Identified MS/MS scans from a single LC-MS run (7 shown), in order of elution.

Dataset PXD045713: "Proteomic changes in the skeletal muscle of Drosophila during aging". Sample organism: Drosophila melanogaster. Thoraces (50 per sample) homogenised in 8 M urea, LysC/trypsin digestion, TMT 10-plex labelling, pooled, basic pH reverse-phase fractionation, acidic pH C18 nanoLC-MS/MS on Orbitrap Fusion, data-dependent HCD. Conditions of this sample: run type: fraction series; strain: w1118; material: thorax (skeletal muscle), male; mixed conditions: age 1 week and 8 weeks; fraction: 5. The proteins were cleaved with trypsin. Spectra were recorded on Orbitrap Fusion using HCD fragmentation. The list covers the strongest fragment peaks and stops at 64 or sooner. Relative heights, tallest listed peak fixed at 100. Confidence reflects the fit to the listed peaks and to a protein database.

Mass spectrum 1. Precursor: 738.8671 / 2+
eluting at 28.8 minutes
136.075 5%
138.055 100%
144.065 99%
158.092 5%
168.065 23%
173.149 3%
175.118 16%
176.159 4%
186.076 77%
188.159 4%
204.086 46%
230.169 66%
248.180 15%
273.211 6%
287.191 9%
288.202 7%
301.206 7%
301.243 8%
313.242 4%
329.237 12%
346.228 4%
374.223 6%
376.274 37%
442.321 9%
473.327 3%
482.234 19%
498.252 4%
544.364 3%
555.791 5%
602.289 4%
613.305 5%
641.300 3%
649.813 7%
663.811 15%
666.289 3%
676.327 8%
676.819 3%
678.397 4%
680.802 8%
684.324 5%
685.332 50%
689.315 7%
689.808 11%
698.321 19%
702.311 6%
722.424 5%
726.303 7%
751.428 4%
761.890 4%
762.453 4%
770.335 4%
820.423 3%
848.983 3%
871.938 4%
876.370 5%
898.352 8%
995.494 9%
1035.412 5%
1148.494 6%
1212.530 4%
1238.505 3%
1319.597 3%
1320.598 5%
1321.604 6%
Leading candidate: (+229.16)-VIHGDEDYGSR
How sure: 0.90
Elemental formula: C60[13C]4H98N17[15N]O22 | Calculated mass: 1475.7208 Da | Cleavages seen: 6 of 10 | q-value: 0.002 | Source protein: Chascon, isoform D (chas, X2JE77) | Order taken from the database: G4-D5, E6-D7, Y8-S10
Peak labels:
136.075 5% = Imm-Y
138.055 100% = ?
144.065 99% = ?
158.092 5% = y1-NH3
168.065 23% = ?
173.149 3% = ?
175.118 16% = y1
176.159 4% = ?
186.076 77% = ?
188.159 4% = ?
204.086 46% = ?
230.169 66% = intact tag
248.180 15% = ?
273.211 6% = ?
287.191 9% = ?
288.202 7% = ?
301.206 7% = ?
301.243 8% = a1
313.242 4% = ?
329.237 12% = b1
346.228 4% = ?
374.223 6% = ?
376.274 37% = ?
442.321 9% = b2
473.327 3% = ?
482.234 19% = y4
498.252 4% = b7++
544.364 3% = ?
555.791 5% = ?
602.289 4% = ?
613.305 5% = ?
641.300 3% = ?
649.813 7% = ?
663.811 15% = ?
666.289 3% = ?
676.327 8% = ?
676.819 3% = ?
678.397 4% = ?
680.802 8% = ?
684.324 5% = ?
685.332 50% = ?
689.315 7% = ?
689.808 11% = ?
698.321 19% = ?
702.311 6% = ?
722.424 5% = ?
726.303 7% = y6
751.428 4% = b5
761.890 4% = ?
762.453 4% = ?
770.335 4% = ?
820.423 3% = ?
848.983 3% = ?
871.938 4% = ?
876.370 5% = ?
898.352 8% = y8
995.494 9% = b7
1035.412 5% = y9
1148.494 6% = y10
1212.530 4% = ?
1238.505 3% = ?
1319.597 3% = ?
1320.598 5% = ?
1321.604 6% = ?

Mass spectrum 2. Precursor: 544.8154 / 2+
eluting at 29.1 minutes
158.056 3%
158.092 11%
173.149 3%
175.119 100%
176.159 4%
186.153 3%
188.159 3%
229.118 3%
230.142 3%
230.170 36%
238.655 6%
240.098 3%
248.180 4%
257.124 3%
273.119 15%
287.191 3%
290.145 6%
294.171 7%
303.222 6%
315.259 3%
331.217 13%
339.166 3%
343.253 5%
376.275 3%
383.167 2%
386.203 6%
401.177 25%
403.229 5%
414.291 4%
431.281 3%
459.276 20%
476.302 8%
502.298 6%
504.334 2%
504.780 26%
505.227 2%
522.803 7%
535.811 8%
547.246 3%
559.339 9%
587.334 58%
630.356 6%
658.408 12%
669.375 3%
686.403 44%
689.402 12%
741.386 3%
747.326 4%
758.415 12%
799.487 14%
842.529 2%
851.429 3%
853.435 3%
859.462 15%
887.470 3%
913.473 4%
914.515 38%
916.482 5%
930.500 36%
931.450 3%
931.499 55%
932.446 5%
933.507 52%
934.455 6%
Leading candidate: (+229.16)-TQQVIDR
How sure: 0.99
Elemental formula: C43[13C]4H82N13[15N]O15 | Calculated mass: 1087.6189 Da | Cleavages seen: 6 of 6 | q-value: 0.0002 | Source protein: DDRGK domain-containing protein 1 (Ddrgk1, Q9VDD1) | Order taken from the database: none
Peak labels:
158.056 3% = ?
158.092 11% = y1-NH3
173.149 3% = ?
175.119 100% = y1
176.159 4% = ?
186.153 3% = ?
188.159 3% = ?
229.118 3% = internal-ID
230.142 3% = ?
230.170 36% = intact tag
238.655 6% = ?
240.098 3% = ?
248.180 4% = ?
257.124 3% = internal-QQ
273.119 15% = y2-NH3
287.191 3% = ?
290.145 6% = y2
294.171 7% = ?
303.222 6% = a1
315.259 3% = ?
331.217 13% = b1
339.166 3% = ?
343.253 5% = ?
376.275 3% = ?
383.167 2% = ?
386.203 6% = y3-NH3
401.177 25% = ?
403.229 5% = y3
414.291 4% = ?
431.281 3% = a2
459.276 20% = b2
476.302 8% = ?
502.298 6% = y4
504.334 2% = ?
504.780 26% = ?
505.227 2% = ?
522.803 7% = ?
535.811 8% = precursor-H2O++
547.246 3% = ?
559.339 9% = a3
587.334 58% = b3
630.356 6% = y5
658.408 12% = a4
669.375 3% = b4-NH3
686.403 44% = b4
689.402 12% = ?
741.386 3% = y6-NH3
747.326 4% = ?
758.415 12% = y6
799.487 14% = b5
842.529 2% = ?
851.429 3% = ?
853.435 3% = ?
859.462 15% = ?
887.470 3% = ?
913.473 4% = ?
914.515 38% = b6
916.482 5% = ?
930.500 36% = ?
931.450 3% = ?
931.499 55% = ?
932.446 5% = ?
933.507 52% = ?
934.455 6% = ?

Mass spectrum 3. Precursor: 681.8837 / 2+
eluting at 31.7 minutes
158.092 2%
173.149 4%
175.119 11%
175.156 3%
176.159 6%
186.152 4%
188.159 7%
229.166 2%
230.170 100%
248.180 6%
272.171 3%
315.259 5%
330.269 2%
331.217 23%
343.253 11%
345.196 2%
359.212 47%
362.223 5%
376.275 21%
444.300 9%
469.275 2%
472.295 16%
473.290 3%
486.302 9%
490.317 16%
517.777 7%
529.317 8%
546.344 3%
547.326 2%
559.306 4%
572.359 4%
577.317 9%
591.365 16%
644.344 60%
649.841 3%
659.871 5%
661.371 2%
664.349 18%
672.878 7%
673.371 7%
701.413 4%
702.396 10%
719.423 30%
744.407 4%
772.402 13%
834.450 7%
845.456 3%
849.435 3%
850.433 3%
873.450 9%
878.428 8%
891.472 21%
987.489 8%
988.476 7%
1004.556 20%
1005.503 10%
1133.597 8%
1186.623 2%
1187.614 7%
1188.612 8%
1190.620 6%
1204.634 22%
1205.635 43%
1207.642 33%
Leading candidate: (+229.16)-ELGDQTNK(+229.16)
How sure: 0.99
Elemental formula: C52[13C]8H101N13[15N]2O20 | Calculated mass: 1361.7556 Da | Cleavages seen: 7 of 7 | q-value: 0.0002 | Source protein: Myosin heavy chain-like, isoform B (Mhcl, Q8INC3) | Order taken from the database: none
Peak labels:
158.092 2% = ?
173.149 4% = ?
175.119 11% = ?
175.156 3% = ?
176.159 6% = ?
186.152 4% = ?
188.159 7% = ?
229.166 2% = ?
230.170 100% = intact tag
248.180 6% = ?
272.171 3% = ?
315.259 5% = ?
330.269 2% = ?
331.217 23% = a1
343.253 11% = ?
345.196 2% = ?
359.212 47% = b1
362.223 5% = ?
376.275 21% = y1
444.300 9% = a2
469.275 2% = ?
472.295 16% = b2
473.290 3% = y2-NH3
486.302 9% = ?
490.317 16% = y2
517.777 7% = ?
529.317 8% = b3
546.344 3% = ?
547.326 2% = ?
559.306 4% = ?
572.359 4% = ?
577.317 9% = ?
591.365 16% = y3
644.344 60% = b4
649.841 3% = ?
659.871 5% = ?
661.371 2% = ?
664.349 18% = ?
672.878 7% = precursor-H2O++
673.371 7% = precursor-NH3++
701.413 4% = y4-H2O
702.396 10% = y4-NH3
719.423 30% = y4
744.407 4% = a5
772.402 13% = b5
834.450 7% = y5
845.456 3% = a6
849.435 3% = ?
850.433 3% = ?
873.450 9% = b6
878.428 8% = ?
891.472 21% = y6
987.489 8% = b7
988.476 7% = ?
1004.556 20% = y7
1005.503 10% = ?
1133.597 8% = ?
1186.623 2% = ?
1187.614 7% = ?
1188.612 8% = ?
1190.620 6% = ?
1204.634 22% = ?
1205.635 43% = ?
1207.642 33% = ?

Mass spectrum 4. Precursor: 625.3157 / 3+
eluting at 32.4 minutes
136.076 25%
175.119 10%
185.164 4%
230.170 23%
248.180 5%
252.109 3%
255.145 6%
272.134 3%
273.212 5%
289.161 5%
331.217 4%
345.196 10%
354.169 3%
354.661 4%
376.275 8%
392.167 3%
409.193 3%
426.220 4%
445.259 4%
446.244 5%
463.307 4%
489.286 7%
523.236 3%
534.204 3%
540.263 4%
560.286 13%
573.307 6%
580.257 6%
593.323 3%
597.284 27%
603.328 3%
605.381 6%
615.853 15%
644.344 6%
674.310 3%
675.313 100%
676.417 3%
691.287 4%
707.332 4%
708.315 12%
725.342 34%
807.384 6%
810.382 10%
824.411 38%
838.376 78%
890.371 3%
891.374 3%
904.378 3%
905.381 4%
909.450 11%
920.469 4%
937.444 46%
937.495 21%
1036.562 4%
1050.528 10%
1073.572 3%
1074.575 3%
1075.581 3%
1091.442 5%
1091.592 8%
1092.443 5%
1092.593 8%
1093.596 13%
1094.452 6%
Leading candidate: (+229.16)-TNDDYVIVQGNHNR
How sure: 0.99
Elemental formula: C76[13C]4H125N24[15N]O27 | Calculated mass: 1872.9281 Da | Cleavages seen: 13 of 13 | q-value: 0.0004 | Source protein: IP01061p (BEST:GH12586, Q9VSX2) | Order taken from the database: none
Peak labels:
136.076 25% = Imm-Y
175.119 10% = y1
185.164 4% = ?
230.170 23% = intact tag
248.180 5% = ?
252.109 3% = internal-NH
255.145 6% = ?
272.134 3% = y2-NH3
273.212 5% = ?
289.161 5% = y2
331.217 4% = b1
345.196 10% = ?
354.169 3% = ?
354.661 4% = y6-NH3++
376.275 8% = ?
392.167 3% = ?
409.193 3% = y3-NH3
426.220 4% = y3
445.259 4% = b2
446.244 5% = ?
463.307 4% = ?
489.286 7% = ?
523.236 3% = y4-NH3
534.204 3% = ?
540.263 4% = y4
560.286 13% = b3
573.307 6% = ?
580.257 6% = y5-NH3
593.323 3% = ?
597.284 27% = y5
603.328 3% = ?
605.381 6% = ?
615.853 15% = ?
644.344 6% = ?
674.310 3% = ?
675.313 100% = b4
676.417 3% = ?
691.287 4% = ?
707.332 4% = ?
708.315 12% = y6-NH3
725.342 34% = y6
807.384 6% = y7-NH3
810.382 10% = a5
824.411 38% = y7
838.376 78% = b5
890.371 3% = ?
891.374 3% = ?
904.378 3% = ?
905.381 4% = ?
909.450 11% = a6
920.469 4% = y8-NH3
937.444 46% = b6
937.495 21% = y8
1036.562 4% = y9
1050.528 10% = b7
1073.572 3% = ?
1074.575 3% = ?
1075.581 3% = ?
1091.442 5% = ?
1091.592 8% = ?
1092.443 5% = ?
1092.593 8% = ?
1093.596 13% = ?
1094.452 6% = ?

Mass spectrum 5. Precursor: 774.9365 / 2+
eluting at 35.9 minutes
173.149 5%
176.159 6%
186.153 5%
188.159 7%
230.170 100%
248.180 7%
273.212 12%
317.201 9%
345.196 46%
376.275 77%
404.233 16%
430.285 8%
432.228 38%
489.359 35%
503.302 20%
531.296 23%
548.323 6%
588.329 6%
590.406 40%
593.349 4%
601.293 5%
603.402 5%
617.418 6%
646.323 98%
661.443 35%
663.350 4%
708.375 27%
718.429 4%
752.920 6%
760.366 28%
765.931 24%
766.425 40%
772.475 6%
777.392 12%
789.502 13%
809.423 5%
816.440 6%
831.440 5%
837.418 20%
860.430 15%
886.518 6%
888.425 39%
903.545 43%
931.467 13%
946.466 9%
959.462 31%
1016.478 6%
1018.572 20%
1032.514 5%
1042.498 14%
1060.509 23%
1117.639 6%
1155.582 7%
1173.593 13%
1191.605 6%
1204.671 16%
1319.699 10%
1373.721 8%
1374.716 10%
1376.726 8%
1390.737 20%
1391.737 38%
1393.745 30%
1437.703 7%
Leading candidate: (+229.16)-DSVDNQATLK(+229.16)
How sure: 0.99
Elemental formula: C60[13C]8H115N15[15N]2O23 | Calculated mass: 1547.8561 Da | Cleavages seen: 9 of 9 | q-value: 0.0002 | Order taken from the database: none
Peak labels:
173.149 5% = ?
176.159 6% = ?
186.153 5% = ?
188.159 7% = ?
230.170 100% = intact tag
248.180 7% = ?
273.212 12% = ?
317.201 9% = a1
345.196 46% = b1
376.275 77% = y1
404.233 16% = a2
430.285 8% = ?
432.228 38% = b2
489.359 35% = y2
503.302 20% = a3
531.296 23% = b3
548.323 6% = ?
588.329 6% = ?
590.406 40% = y3
593.349 4% = ?
601.293 5% = ?
603.402 5% = ?
617.418 6% = ?
646.323 98% = b4
661.443 35% = y4
663.350 4% = ?
708.375 27% = ?
718.429 4% = ?
752.920 6% = ?
760.366 28% = b5
765.931 24% = precursor-H2O++
766.425 40% = precursor-NH3++
772.475 6% = y5-NH3
777.392 12% = ?
789.502 13% = y5
809.423 5% = ?
816.440 6% = ?
831.440 5% = ?
837.418 20% = ?
860.430 15% = a6
886.518 6% = y6-NH3
888.425 39% = b6
903.545 43% = y6
931.467 13% = ?
946.466 9% = ?
959.462 31% = b7
1016.478 6% = ?
1018.572 20% = y7
1032.514 5% = a8
1042.498 14% = b8-H2O
1060.509 23% = b8
1117.639 6% = y8
1155.582 7% = b9-H2O
1173.593 13% = b9
1191.605 6% = ?
1204.671 16% = y9
1319.699 10% = ?
1373.721 8% = ?
1374.716 10% = ?
1376.726 8% = ?
1390.737 20% = ?
1391.737 38% = ?
1393.745 30% = ?
1437.703 7% = ?
Probable second peptide in the scan: (+229.16)-RSDLDDQLK(+229.16), charge 2, m/z 774.44; its peaks: b3 588.329, y3 617.418, b5 816.440, b6 931.467

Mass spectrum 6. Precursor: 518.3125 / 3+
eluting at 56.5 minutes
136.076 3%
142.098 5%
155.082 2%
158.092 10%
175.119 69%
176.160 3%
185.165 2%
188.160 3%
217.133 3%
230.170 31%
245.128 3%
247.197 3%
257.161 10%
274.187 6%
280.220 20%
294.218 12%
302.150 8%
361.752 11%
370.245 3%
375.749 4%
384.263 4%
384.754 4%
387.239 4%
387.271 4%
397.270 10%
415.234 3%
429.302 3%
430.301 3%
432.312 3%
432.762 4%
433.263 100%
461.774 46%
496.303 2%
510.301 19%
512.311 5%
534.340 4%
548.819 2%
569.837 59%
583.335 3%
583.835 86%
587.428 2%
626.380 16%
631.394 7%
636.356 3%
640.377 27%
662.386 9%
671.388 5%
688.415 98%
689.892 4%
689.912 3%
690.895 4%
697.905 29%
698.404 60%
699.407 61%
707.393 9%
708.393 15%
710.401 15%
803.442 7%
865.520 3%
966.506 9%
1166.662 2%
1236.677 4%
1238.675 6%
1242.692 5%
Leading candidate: (+229.16)-K(+229.16)YDGPFIVR
How sure: 0.99
Elemental formula: C68[13C]8H119N15[15N]2O17 | Calculated mass: 1551.9179 Da | Cleavages seen: 8 of 8 | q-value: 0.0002 | Source protein: GEO08248p1 (Orcokinin, Q9W1F8) | Order taken from the database: none
Peak labels:
136.076 3% = Imm-Y
142.098 5% = ?
155.082 2% = internal-GP
158.092 10% = y1-NH3
175.119 69% = y1
176.160 3% = ?
185.165 2% = ?
188.160 3% = ?
217.133 3% = internal-PF-CO
230.170 31% = intact tag
245.128 3% = internal-PF
247.197 3% = ?
257.161 10% = y2-NH3
274.187 6% = y2
280.220 20% = ?
294.218 12% = b1++
302.150 8% = internal-GPF
361.752 11% = ?
370.245 3% = y3-NH3
375.749 4% = b2++
384.263 4% = ?
384.754 4% = ?
387.239 4% = ?
387.271 4% = y3
397.270 10% = ?
415.234 3% = internal-GPFI
429.302 3% = ?
430.301 3% = ?
432.312 3% = ?
432.762 4% = ?
433.263 100% = b3++
461.774 46% = b4++
496.303 2% = ?
510.301 19% = b5++
512.311 5% = precursor-H2O+++
534.340 4% = y4
548.819 2% = ?
569.837 59% = ?
583.335 3% = ?
583.835 86% = b6++
587.428 2% = b1
626.380 16% = ?
631.394 7% = y5
636.356 3% = ?
640.377 27% = b7++
662.386 9% = ?
671.388 5% = y6-NH3
688.415 98% = y6
689.892 4% = ?
689.912 3% = b8++
690.895 4% = ?
697.905 29% = ?
698.404 60% = ?
699.407 61% = ?
707.393 9% = ?
708.393 15% = ?
710.401 15% = ?
803.442 7% = y7
865.520 3% = b3
966.506 9% = y8
1166.662 2% = b6
1236.677 4% = ?
1238.675 6% = ?
1242.692 5% = ?

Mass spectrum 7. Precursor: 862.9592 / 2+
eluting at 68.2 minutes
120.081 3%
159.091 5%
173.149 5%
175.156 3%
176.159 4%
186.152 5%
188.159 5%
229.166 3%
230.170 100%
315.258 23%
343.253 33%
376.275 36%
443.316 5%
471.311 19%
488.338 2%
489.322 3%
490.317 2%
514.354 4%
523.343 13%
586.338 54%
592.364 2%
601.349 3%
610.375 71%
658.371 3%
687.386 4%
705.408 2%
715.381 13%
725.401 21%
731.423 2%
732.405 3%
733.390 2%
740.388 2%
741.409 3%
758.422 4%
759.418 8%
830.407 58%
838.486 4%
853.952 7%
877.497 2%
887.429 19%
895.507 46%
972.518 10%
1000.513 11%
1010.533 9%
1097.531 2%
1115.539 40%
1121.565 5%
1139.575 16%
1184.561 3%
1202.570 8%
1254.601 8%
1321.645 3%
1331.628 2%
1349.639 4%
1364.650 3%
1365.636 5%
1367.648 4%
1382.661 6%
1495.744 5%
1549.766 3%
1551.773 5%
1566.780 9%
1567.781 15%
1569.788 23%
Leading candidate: (+229.16)-LQDEDGIDSFK(+229.16)
How sure: 0.99
Elemental formula: C70[13C]8H123N15[15N]2O26 | Calculated mass: 1723.9034 Da | Cleavages seen: 10 of 10 | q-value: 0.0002 | Source protein: RE74917p (tobi, Q9VBR6) | Order taken from the database: none
Peak labels:
120.081 3% = Imm-F
159.091 5% = ?
173.149 5% = ?
175.156 3% = ?
176.159 4% = ?
186.152 5% = ?
188.159 5% = ?
229.166 3% = ?
230.170 100% = intact tag
315.258 23% = a1
343.253 33% = b1
376.275 36% = y1
443.316 5% = a2
471.311 19% = b2
488.338 2% = ?
489.322 3% = ?
490.317 2% = ?
514.354 4% = ?
523.343 13% = y2
586.338 54% = b3
592.364 2% = y3-H2O
601.349 3% = ?
610.375 71% = y3
658.371 3% = ?
687.386 4% = a4
705.408 2% = ?
715.381 13% = b4
725.401 21% = y4
731.423 2% = ?
732.405 3% = ?
733.390 2% = ?
740.388 2% = ?
741.409 3% = ?
758.422 4% = ?
759.418 8% = ?
830.407 58% = b5
838.486 4% = y5
853.952 7% = precursor-H2O++
877.497 2% = y6-H2O
887.429 19% = b6
895.507 46% = y6
972.518 10% = a7
1000.513 11% = b7
1010.533 9% = y7
1097.531 2% = b8-H2O
1115.539 40% = b8
1121.565 5% = y8-H2O
1139.575 16% = y8
1184.561 3% = b9-H2O
1202.570 8% = b9
1254.601 8% = y9
1321.645 3% = a10
1331.628 2% = b10-H2O
1349.639 4% = b10
1364.650 3% = y10-H2O
1365.636 5% = y10-NH3
1367.648 4% = ?
1382.661 6% = y10
1495.744 5% = ?
1549.766 3% = ?
1551.773 5% = ?
1566.780 9% = ?
1567.781 15% = ?
1569.788 23% = ?